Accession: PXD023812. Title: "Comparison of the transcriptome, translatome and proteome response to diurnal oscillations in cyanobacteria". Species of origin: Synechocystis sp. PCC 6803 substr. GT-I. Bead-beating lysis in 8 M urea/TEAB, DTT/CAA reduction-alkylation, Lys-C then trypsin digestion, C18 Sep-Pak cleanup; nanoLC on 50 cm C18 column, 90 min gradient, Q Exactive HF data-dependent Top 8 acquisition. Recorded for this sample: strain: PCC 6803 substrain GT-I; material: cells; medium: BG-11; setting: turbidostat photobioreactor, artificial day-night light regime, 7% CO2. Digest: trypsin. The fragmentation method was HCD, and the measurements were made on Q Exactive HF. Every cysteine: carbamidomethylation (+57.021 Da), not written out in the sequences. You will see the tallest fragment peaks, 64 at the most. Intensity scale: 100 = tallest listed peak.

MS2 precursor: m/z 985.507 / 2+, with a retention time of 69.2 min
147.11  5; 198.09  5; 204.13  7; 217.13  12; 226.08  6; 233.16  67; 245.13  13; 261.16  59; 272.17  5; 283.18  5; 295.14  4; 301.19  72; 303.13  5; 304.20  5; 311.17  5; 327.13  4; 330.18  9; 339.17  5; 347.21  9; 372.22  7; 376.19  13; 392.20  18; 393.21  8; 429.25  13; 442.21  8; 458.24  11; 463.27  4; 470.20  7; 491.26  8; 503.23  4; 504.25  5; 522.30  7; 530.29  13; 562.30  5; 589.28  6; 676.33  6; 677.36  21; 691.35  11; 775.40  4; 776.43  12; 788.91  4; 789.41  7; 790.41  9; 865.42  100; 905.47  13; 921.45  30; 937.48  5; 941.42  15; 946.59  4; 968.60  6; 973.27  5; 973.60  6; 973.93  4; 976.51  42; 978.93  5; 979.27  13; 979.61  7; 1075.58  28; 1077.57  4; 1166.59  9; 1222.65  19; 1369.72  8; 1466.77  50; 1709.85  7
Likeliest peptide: FLS(+27.99)QPFFVAEVFTGAPGK (confidence 0.90)
Modifications: formylation on S3
Formula: C96H136N20O25
Monoisotopic mass: 1968.9986 Da
Bond coverage: 16 of 17
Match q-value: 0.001
Protein: ATP synthase subunit beta (atpD, P26527)
Location: 420-437
Protein's organism: Synechocystis sp.
Measured neutral mass: 1968.999 Da
Fragment assignments: y1 at 147.11, y2 at 204.13, int. PF-CO at 217.13, a2 at 233.16, int. PF at 245.13, b2 at 261.16, y3-H2O at 283.18, y3 at 301.19, y4 at 372.22, b3 at 376.19, int. PFF at 392.20, y5 at 429.25, int. PFFV at 491.26, b4 at 504.25, y6 at 530.29, int. PFFVA at 562.30, y7 at 677.36, int. PFFVAE at 691.35, y8 at 776.43, y15-H2O^2 at 788.91, y15-H2O^2 M+1 at 789.41, y9 at 905.47, y10 at 976.51, y11 at 1075.58, y12 at 1222.65, y13 at 1369.72, y14 at 1466.77, y16 at 1709.85